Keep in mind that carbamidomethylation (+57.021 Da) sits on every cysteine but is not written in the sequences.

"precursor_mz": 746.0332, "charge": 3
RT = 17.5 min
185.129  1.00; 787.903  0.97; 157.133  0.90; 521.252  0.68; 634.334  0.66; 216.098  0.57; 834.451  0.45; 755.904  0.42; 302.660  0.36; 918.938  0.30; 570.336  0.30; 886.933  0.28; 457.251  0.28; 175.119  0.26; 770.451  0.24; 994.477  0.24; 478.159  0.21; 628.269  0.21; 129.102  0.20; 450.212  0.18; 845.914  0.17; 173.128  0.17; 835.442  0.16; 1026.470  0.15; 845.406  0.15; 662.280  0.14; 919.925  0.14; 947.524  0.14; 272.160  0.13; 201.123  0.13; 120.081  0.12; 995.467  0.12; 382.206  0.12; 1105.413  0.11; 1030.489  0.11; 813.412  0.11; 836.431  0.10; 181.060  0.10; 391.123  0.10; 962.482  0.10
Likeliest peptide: LASQM(+15.99)DPSGRDDISILAM(+15.99)QR (prob. 99%)
Share of listed intensity explained: 85%
Bond coverage: 11 of 19
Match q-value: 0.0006
Source protein: Amine oxidase domain-containing protein (BRADI_3g20677v3, A0A0Q3I6A4)
Protein positions: 140-159
What each peak is:
185.129  1.00 = b2+; 787.903  0.97 = y14++; 157.133  0.90 = a2+; 521.252  0.68 = y4+; 634.334  0.66 = y5+; 216.098  0.57 = SQ internal; 834.451  0.45 = y7+; 755.904  0.42 = y14-CH4SO++; 302.660  0.36 = ?; 918.938  0.30 = y16++; 570.336  0.30 = y5-CH4SO+; 886.933  0.28 = y16-CH4SO++; 457.251  0.28 = y4-CH4SO+; 175.119  0.26 = y1+; 770.451  0.24 = y7-CH4SO+; 994.477  0.24 = y18-CH4SO++; 478.159  0.21 = SQM(+15.99)D internal; 628.269  0.21 = PSGRDD internal; 129.102  0.20 = ?; 450.212  0.18 = y3+; 845.914  0.17 = y15++ isotope; 173.128  0.17 = IS-CO internal; 835.442  0.16 = ?; 1026.470  0.15 = y18++; 845.406  0.15 = y15++; 662.280  0.14 = b6+; 919.925  0.14 = ?; 947.524  0.14 = y8+; 272.160  0.13 = b3+; 201.123  0.13 = IS internal; 120.081  0.12 = ?; 995.467  0.12 = ?; 382.206  0.12 = b4-H2O+; 1105.413  0.11 = ?; 1030.489  0.11 = ?; 813.412  0.11 = y15-CH4SO++; 836.431  0.10 = ?; 181.060  0.10 = ?; 391.123  0.10 = ?; 962.482  0.10 = ?

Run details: The sample was prepared from Brachypodium distachyon. Digested with trypsin. The fragmentation method was HCD, and the measurements were made on Q Exactive HF.